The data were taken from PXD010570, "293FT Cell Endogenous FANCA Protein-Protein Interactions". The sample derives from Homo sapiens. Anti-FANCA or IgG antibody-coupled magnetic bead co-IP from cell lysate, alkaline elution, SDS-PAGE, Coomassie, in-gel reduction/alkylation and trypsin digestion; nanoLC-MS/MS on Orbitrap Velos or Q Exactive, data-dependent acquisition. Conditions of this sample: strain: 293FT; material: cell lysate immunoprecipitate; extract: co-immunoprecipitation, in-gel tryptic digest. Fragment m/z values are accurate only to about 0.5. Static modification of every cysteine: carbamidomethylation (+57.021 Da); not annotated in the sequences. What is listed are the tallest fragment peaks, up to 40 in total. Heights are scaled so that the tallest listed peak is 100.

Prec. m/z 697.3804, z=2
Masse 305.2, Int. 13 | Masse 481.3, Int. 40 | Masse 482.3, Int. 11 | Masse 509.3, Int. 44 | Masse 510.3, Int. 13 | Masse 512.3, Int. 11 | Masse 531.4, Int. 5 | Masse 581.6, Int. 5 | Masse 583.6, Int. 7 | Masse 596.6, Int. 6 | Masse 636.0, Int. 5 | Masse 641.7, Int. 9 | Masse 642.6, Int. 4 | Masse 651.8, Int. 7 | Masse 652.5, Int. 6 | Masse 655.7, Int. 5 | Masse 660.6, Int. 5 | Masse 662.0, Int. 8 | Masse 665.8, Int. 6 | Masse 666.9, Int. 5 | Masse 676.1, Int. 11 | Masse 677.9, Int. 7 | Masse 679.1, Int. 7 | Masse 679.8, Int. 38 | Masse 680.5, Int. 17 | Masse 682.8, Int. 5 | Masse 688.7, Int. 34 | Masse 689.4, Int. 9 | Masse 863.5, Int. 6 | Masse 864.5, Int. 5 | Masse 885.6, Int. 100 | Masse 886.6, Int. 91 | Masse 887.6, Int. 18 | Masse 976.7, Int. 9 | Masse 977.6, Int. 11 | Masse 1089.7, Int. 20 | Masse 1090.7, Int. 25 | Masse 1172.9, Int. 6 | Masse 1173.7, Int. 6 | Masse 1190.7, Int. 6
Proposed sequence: (-nh3)-QLFHPEQLITGK (confidence 0.75); or (-nh3)-QIFHPEQLITGK (confidence 0.20)
I/L variants: identical fragment masses.
Measured neutral mass: 1392.746 Da
Interpreted peaks (top candidate): y8 = 885.6, b4 = 509.3, a4 = 481.3, parent-H2O++ = 688.7, b9 = 1089.7, y3 = 305.2, b4 isotope = 510.3, y9++ = 512.3, b8 = 976.7, b7 = 863.5, b10 = 1190.7, y5 = 531.4